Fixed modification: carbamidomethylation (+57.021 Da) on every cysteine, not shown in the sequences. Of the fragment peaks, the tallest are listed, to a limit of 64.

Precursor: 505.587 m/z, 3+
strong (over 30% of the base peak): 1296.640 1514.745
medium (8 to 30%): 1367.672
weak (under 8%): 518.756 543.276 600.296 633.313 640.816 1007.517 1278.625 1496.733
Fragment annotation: [(543.276, "y_8(2+)"), (600.296, "y_9(2+)"), (633.313, "y_5"), (1278.625, "y_10-H2O"), (1296.640, "y_10"), (1367.672, "y_11"), (1514.745, "parent")]
First choice: FAPNHTK[hydroxyisobutyryl]ELEDK (40%)

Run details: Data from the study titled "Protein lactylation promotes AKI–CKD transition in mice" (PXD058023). The sample comes from Mus musculus. Conditions of this sample: material: kidney. The digesting enzyme was trypsin. Mass spectrometer used: timsTOF Pro. Processing: isotope clusters collapsed and converted to charge 1; other peaks left as measured.